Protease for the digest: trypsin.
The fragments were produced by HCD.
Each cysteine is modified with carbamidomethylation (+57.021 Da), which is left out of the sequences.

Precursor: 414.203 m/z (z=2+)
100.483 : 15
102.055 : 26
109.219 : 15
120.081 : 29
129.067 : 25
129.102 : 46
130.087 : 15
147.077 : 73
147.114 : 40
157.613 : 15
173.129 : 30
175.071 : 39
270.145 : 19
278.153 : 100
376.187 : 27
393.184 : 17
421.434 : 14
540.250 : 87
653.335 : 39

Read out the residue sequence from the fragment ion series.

In neutral form, the 2+ precursor at m/z 414.203 has a mass of 826.391 Da.

y series, C-terminal end first, starting from the mass of water plus a proton (19.018):
y1 147.114: +128.096 = K
y2 278.153: +131.039 = M
y3 393.184: +115.031 = D
y4 540.250: +147.066 = F
y5 653.335: +113.085 = L/I
Gap from the last y ion to MH+: 174.06 = a gap consistent with S + S

Partial sequence: [gap 174.06]LFDMK. Mass does not tell L from I, so L stands for either.

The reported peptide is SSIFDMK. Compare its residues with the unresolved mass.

174.06 = SS (calculated 174.064)
Its calculated mass is 826.389 Da, and the precursor gives 826.391.

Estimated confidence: 99%
Fragment assignments: 278.153 y2; 540.250 y4; 147.077 a2; 129.102 y1-18; 147.114 y1; 653.335 y5; 175.071 b2; 120.081 immonium F; 376.187 IFD internal; 270.145 b3-18; 393.184 y3; 130.087 y1-17